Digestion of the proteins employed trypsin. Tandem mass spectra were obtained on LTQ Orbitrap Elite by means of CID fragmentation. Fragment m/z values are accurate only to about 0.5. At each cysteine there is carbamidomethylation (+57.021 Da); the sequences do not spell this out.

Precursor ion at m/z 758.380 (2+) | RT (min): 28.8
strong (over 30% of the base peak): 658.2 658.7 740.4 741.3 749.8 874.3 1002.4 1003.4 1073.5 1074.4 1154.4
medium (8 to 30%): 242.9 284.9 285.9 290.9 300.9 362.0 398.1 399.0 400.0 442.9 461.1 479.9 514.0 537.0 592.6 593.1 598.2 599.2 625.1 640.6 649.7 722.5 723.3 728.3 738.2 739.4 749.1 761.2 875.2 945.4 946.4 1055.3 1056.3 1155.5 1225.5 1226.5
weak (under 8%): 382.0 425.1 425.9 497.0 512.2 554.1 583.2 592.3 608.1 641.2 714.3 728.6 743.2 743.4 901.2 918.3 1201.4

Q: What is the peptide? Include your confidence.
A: AENQAGAIYHVASGK
P(correct): 99%
Alternatives: none

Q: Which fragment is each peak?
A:
1002.4,y10
658.2,y13(2+)
1073.5,y11
1003.4,y10 13C
1074.4,y11 13C
874.3,y8
1154.4,b11
598.2,y6
1225.5,b12
514.0,b5
461.1,y5
362.0,y4
1055.3,b10
738.2,b8-NH3
945.4,y9
761.2,y7
290.9,y3
875.2,y8 13C
749.1,precursor-H2O(2+)
625.1,b7-NH3
1155.5,b11 13C
1226.5,b12 13C
537.0,y11(2+)
599.2,y6 13C
442.9,b4
1056.3,b10 13C
592.3,y12-H2O(2+)
901.2,b9-NH3
425.9,b4-NH3
743.2,y7-H2O
554.1,b6-NH3
425.1,b4-H2O
1201.4,y12
497.0,b5-NH3
918.3,b9